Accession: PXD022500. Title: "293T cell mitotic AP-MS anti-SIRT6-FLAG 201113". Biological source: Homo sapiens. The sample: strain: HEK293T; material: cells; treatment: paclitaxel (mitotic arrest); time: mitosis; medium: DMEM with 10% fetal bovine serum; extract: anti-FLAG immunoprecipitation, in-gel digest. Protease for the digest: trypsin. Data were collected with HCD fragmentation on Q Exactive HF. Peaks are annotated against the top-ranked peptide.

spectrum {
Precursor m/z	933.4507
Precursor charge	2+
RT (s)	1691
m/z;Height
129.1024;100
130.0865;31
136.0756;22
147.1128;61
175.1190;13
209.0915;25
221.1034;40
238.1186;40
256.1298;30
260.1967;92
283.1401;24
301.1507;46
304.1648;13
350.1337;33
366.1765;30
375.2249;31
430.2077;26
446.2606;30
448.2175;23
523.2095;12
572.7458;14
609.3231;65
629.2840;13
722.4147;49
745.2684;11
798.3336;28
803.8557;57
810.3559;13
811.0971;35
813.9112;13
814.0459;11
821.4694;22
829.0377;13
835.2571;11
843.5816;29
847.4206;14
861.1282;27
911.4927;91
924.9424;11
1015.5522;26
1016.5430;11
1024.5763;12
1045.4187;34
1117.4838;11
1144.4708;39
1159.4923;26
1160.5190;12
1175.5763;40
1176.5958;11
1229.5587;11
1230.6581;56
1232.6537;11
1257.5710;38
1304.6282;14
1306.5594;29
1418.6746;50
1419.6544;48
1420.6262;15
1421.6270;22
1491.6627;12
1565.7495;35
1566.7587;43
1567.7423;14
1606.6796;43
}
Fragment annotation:
- y1-18, 129.1024
- y1-17, 130.0865
- immonium Y, 136.0756
- y1, 147.1128
- y2, 260.1967
- b2-18, 283.1401
- b2, 301.1507
- int(YAD), 350.1337
- y3, 375.2249
- b3-18, 430.2077
- y4, 446.2606
- b3, 448.2175
- b8^2+, 523.2095
- b9^2+, 572.7458
- y5, 609.3231
- b10^2+, 629.2840
- y6, 722.4147
- b13^2+, 803.8557
- y7, 821.4694
- y14^2+, 847.4206
- precursor-17^2+, 924.9424
- y9, 1015.5522
- b8, 1045.4187
- b9, 1144.4708
- y10, 1175.5763
- b10, 1257.5710
- y11, 1304.6282
- y12, 1418.6746
- b11, 1420.6262
- b11 M+1, 1421.6270
- b12, 1491.6627
- y13, 1565.7495
- y13 M+1, 1566.7587
- b13, 1606.6796
Proposed peptide: [Carbamidomethyl]-DKFNEC[Carbamidomethyl]GHVLYADIK [weak, 45%]; alternatively D[Carbamidomethyl]KFNEC[Carbamidomethyl]GHVLYADIK [very weak, 35%]; alternatively DK[Carbamidomethyl]FNEC[Carbamidomethyl]GHVLYADIK [very weak, 10%]
Source protein: Heterogeneous nuclear ribonucleoprotein M (HNRNPM, P52272)
Protein positions: 671-685
Taxon: Homo sapiens
Neutral mass: 1864.887 Da